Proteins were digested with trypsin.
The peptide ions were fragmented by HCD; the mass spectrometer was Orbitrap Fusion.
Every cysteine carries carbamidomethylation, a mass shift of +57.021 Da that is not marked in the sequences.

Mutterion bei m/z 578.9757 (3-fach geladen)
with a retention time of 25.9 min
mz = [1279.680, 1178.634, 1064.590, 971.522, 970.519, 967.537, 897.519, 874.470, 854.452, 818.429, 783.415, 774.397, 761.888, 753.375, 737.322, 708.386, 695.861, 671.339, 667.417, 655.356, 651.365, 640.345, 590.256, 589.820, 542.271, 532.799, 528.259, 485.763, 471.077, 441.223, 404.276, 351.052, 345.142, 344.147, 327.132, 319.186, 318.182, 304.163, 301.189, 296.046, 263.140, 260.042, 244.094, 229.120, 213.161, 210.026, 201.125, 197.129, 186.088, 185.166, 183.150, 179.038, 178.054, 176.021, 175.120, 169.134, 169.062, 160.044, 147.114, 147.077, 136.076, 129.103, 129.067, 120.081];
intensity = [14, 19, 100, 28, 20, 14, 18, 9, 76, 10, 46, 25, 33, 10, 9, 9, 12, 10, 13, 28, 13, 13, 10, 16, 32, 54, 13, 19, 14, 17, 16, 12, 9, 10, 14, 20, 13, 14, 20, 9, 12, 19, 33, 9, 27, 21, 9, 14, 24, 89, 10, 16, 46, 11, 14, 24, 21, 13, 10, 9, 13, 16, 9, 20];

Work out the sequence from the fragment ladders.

Charge 3+ and m/z 578.9757 put the neutral mass of the precursor at 1733.905 Da.

y series, read from the C-terminus, beginning at water plus a proton (19.018):
y1 175.120: +156.102 = R
y2 304.163: +129.043 = E
y3 441.223: +137.060 = H
y4 542.271: +101.048 = T
y5 655.356: +113.085 = L/I
y6 783.415: +128.059 = Q
y7 854.452: +71.037 = A
y8 967.537: +113.085 = L/I
y9 1064.590: +97.053 = P
y10 1178.634: +114.044 = N
y11 1279.680: +101.046 = T
The last y ion falls 455.23 short of MH+, which corresponds to a gap of unknown composition

b series, reading in from the N-terminus, initial value a proton (1.007):
b2 213.161: +212.154 = possibly L/I + V (order not shown)
b ion 671.339: +458.178 = a gap of unknown composition

Between the cleavages of b 213.161 and y 1279.680, by the precursor mass: 243.08 = possibly D + Q, or E + N (order not shown)

What the steps support is (212.154 Da)(243.08 Da)TNPLAQLTHER; they leave the rest open. L stands for leucine or isoleucine, which have the same mass.

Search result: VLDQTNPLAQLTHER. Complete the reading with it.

VL accounts for the 212.154 gap (calc. 212.152).
DQ accounts for the 243.08 gap (calc. 243.086).
Total: 1733.906 Da calculated, 1733.905 Da from the precursor.

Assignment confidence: very high, 99%
Peak labels: y9 at 1064.59; a2 at 185.17; y7 at 854.45; y9++ at 532.80; y6 at 783.42; y13++ at 761.89; int. DQ at 244.09; y4 at 542.27; y5 at 655.36; b2 at 213.16; y10 at 1178.63; y3 at 441.22; y10++ at 589.82; y2 at 304.16; y1 at 175.12; y11 at 1279.68; y8 at 967.54; int. DQT-H2O at 327.13; y11++ at 640.35; y12-NH3++ at 695.86; y13-NH3++ at 753.38; b6 at 671.34; y14++ at 818.43; int. DQT at 345.14; int. LD-CO at 201.13; int. LD at 229.12